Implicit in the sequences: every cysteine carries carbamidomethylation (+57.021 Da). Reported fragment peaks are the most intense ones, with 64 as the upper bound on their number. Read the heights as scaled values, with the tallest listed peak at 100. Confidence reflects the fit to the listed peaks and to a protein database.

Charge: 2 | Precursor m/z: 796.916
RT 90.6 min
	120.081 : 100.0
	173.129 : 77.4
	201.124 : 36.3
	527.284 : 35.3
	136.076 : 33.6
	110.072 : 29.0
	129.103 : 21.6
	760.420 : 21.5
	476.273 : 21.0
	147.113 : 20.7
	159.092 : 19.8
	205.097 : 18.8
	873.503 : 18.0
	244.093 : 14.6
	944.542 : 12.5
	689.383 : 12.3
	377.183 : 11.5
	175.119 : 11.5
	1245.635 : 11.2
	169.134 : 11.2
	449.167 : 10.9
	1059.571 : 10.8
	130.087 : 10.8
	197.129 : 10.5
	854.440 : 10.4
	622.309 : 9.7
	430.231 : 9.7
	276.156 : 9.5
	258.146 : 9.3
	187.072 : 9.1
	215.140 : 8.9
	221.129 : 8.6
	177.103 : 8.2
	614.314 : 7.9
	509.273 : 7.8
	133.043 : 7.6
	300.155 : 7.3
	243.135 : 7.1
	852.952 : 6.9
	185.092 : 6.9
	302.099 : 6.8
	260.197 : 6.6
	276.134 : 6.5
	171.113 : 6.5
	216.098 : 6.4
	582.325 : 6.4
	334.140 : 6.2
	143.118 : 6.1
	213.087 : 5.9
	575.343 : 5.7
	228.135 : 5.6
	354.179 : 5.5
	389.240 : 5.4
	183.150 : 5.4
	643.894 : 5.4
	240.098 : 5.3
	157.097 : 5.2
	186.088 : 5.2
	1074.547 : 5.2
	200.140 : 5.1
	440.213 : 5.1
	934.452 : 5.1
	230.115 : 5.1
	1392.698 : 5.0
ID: SIFGEDALANVSLEK, toss-up, 50% or SIFGEDALANVSIEK, toss-up, 50%
The sequence fits with Ile and with Leu.
Measured neutral mass: 1591.817 Da
Labelled peaks for the first candidate: {"120.081": "Imm-F", "129.103": "y1-H2O", "130.087": "y1-NH3", "147.113": "y1", "173.129": "a2", "177.103": "int FG-CO", "186.088": "int AN", "187.072": "int GE", "201.124": "b2", "205.097": "int FG", "215.140": "int LE-CO", "243.135": "int LE", "258.146": "y2-H2O", "276.156": "y2", "300.155": "int DAL", "302.099": "int GED", "334.140": "int FGE", "389.240": "y3", "449.167": "int FGED", "476.273": "y4", "575.343": "y5", "614.314": "y12-H2O^2", "689.383": "y6", "760.420": "y7", "873.503": "y8", "944.542": "y9", "1059.571": "y10", "1245.635": "y12", "1392.698": "y13"}

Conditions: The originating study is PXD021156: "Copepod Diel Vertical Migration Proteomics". Sample conditions: organism: Pleuromamma xiphias; material: whole body (single copepod); setting: open ocean, subtropical Atlantic, plankton tow. The proteins were cleaved with trypsin. Instrument = Q Exactive; fragmentation = HCD.